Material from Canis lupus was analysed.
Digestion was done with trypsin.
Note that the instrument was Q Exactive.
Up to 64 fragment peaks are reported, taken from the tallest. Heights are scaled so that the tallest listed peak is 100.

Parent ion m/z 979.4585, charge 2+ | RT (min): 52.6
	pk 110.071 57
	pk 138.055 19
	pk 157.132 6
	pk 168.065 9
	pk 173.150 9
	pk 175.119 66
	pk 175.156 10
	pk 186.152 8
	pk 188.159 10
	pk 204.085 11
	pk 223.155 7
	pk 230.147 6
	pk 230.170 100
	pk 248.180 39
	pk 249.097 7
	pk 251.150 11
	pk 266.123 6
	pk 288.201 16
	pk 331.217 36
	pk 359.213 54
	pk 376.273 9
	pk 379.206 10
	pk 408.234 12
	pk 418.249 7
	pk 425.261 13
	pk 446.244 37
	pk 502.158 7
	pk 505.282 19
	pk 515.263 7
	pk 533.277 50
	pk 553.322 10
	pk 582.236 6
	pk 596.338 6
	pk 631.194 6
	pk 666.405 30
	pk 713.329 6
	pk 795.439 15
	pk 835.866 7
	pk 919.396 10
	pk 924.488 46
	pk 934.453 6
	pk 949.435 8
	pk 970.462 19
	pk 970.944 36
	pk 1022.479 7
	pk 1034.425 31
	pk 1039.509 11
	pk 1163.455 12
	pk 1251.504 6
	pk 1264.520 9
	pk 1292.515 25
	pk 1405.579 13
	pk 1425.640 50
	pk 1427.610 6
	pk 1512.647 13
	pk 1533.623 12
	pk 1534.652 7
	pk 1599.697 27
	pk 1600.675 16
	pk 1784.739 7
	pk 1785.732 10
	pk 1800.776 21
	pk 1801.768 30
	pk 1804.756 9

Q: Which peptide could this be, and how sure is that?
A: (+229.16)-ESSPC(+57.02)EDEELQHLR (prob. 99%)

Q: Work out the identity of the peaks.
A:
imm H	110.071
y1	175.119
int. HL-CO	223.155
cleaved tag	230.170
int. HL	251.150
int. QH	266.123
y2	288.201
a1	331.217
b1	359.213
int. LQH	379.206
y3-NH3	408.234
a2	418.249
y3	425.261
b2	446.244
int. PC(+57.02)ED	502.158
a3	505.282
b3-H2O	515.263
b3	533.277
y4	553.322
y5	666.405
y11++	713.329
y6	795.439
b12++	835.866
b6	919.396
y7	924.488
precursor-H2O++	970.462
precursor-NH3++	970.944
y8-NH3	1022.479
b7	1034.425
y8	1039.509
b8	1163.455
a9	1264.520
b9	1292.515
b10	1405.579
y11	1425.640
y12	1512.647
y13	1599.697

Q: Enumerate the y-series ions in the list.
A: y1, y2, y3, y4, y5, y6, y7, y8, y11, y12 and y13.

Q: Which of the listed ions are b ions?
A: b1, b2, b3, b6, b7, b8, b9, b10 and b12.